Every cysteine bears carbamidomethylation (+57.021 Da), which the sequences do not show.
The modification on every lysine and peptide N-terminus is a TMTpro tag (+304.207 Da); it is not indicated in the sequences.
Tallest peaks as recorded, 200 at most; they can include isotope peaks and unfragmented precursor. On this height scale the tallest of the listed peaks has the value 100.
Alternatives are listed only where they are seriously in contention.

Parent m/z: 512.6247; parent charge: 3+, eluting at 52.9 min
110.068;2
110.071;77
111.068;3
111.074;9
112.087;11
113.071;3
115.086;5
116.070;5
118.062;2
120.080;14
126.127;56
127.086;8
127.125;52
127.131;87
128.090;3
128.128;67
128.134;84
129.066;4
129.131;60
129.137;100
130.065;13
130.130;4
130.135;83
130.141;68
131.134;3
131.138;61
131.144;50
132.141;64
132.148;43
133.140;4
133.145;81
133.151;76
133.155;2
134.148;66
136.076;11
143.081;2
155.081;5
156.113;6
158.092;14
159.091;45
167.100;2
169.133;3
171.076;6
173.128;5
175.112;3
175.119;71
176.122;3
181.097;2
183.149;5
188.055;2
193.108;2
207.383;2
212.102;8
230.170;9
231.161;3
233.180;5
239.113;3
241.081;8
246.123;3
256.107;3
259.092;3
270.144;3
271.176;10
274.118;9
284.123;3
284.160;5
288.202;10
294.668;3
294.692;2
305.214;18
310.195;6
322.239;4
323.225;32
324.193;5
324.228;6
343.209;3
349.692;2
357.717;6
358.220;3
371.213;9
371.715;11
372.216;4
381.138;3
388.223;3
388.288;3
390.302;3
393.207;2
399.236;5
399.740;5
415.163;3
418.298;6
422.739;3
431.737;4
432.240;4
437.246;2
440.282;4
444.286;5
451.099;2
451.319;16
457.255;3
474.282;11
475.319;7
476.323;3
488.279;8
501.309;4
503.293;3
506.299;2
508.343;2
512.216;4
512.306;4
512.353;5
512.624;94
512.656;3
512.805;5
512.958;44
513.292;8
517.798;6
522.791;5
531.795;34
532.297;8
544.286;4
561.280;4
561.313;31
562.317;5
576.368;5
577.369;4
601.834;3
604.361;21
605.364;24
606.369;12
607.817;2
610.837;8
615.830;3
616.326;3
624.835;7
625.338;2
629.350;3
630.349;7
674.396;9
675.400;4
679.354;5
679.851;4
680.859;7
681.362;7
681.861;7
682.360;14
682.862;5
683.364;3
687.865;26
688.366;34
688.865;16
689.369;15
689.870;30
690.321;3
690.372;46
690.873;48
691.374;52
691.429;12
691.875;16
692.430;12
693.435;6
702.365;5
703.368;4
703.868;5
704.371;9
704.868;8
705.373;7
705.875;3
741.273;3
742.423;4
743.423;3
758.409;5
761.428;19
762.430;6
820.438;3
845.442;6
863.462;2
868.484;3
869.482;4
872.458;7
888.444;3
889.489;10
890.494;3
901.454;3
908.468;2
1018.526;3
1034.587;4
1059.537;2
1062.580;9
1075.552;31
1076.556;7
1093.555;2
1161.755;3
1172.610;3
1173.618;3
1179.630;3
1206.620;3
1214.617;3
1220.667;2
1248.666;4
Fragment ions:
* 112.087 = immonium R-NH3
* 126.127 = tag reporter
* 127.125 = tag reporter
* 127.131 = tag reporter
* 128.128 = tag reporter
* 128.134 = tag reporter
* 129.131 = tag reporter
* 129.137 = tag reporter
* 130.130 = tag reporter
* 130.135 = tag reporter
* 130.141 = tag reporter
* 131.134 = tag reporter
* 131.138 = tag reporter
* 131.144 = tag reporter
* 132.141 = tag reporter
* 132.148 = tag reporter
* 133.140 = tag reporter
* 133.145 = tag reporter
* 133.151 = tag reporter
* 133.155 = tag reporter
* 134.148 = tag reporter
* 158.092 = y1-NH3
* 159.091 = immonium W
* 175.119 = y1
* 176.122 = y1 isotope
* 231.161 = b1++
* 271.176 = y2-NH3
* 288.202 = y2
* 305.214 = intact tag
* 324.193 = b3++
* 388.223 = b4++
* 431.737 = b5++
* 432.240 = b5++ isotope
* 457.255 = y3-NH3
* 474.282 = y3
* 488.279 = b6++
* 501.309 = b2-NH3
* 512.624 = precursor+++
* 512.958 = precursor+++ isotope
* 513.292 = precursor+++ 2nd isotope
* 522.791 = b7-H2O++
* 531.795 = b7++
* 532.297 = b7++ isotope
* 544.286 = y4-NH3
* 561.313 = y4
* 562.317 = y4 isotope
* 615.830 = b8-H2O++
* 616.326 = b8-NH3++
* 624.835 = b8++
* 625.338 = b8++ isotope
* 630.349 = b3-NH3
* 674.396 = y5
* 675.400 = y5 isotope
* 758.409 = b4-NH3
* 761.428 = y6
* 762.430 = y6 isotope
* 845.442 = b5-NH3
* 872.458 = y7-NH3
* 889.489 = y7
* 890.494 = y7 isotope
* 1018.526 = y8
* 1034.587 = a7
* 1062.580 = b7
* 1075.552 = y9
* 1076.556 = y9 isotope
* 1220.667 = a8
* 1248.666 = b8
Candidate peptides:
* RGEQSISWLR: 99%
PTMs: only the fixed ones
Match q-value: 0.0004
Protein's organism: Homo sapiens
Measured neutral mass: 1534.852 Da
Order taken from the database: none

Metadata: The biological source of the sample is Homo sapiens. Proteolysis: trypsin. The spectra come from Orbitrap Exploris 480, and fragmentation was by HCD.